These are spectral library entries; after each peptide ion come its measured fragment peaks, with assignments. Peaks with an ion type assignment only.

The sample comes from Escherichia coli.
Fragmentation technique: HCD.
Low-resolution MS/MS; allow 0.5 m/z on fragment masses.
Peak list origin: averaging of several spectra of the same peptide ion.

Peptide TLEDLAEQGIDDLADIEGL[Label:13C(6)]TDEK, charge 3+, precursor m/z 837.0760
[1439.66 25] "y13"
[1301.60 23] "b12 isotope"
[1300.58 23] "b12"
[1097.55 40] "y10 isotope"
[1096.60 90] "y10"
[1026.52 37] "y9 isotope"
[1025.49 86] "y9"
[957.51 49] "b9"
[911.40 22] "y8 isotope"
[910.39 37] "y8"
[798.37 39] "y7 isotope"
[797.43 62] "y7"
[754.43 26] "b7-H2O"
[668.36 100] "y6"
[615.37 22] "a6"
[611.29 47] "y5"
[572.30 32] "b5"
[459.36 22] "b4"
[215.19 25] "b2"
Certainty: secure